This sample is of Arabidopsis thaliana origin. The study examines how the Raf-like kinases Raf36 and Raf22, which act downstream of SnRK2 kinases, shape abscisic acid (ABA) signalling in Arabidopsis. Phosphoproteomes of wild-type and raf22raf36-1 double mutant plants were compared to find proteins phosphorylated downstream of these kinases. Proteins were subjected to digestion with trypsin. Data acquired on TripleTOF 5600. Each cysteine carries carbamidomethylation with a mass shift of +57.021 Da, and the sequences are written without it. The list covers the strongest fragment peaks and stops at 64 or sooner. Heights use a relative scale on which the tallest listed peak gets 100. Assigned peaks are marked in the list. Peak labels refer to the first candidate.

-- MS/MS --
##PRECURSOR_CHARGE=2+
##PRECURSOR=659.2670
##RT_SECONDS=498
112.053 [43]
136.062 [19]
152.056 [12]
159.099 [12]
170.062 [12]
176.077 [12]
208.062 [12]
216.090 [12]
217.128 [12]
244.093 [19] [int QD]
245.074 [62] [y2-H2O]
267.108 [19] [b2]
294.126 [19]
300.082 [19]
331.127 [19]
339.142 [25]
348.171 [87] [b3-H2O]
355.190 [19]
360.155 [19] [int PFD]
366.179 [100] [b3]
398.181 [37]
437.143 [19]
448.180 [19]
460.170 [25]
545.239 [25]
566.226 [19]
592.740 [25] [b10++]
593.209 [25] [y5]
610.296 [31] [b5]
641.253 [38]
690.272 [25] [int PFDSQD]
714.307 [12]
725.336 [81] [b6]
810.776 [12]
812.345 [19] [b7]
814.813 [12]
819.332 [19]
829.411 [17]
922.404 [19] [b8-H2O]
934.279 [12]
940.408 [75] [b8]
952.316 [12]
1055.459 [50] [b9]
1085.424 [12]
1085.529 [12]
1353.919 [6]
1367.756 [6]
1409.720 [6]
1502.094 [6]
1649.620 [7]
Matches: {"HEVPFDSQDED": 0.99}
PTMs: none | Elemental formula: C55H76N14O24 | Theoretical neutral mass: 1316.5157 Da | Backbone bonds with an ion: 8 of 10 | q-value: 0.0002 | Neutral mass: 1316.519 Da | Order not fixed by the main ion series: H1-E2, P4-F5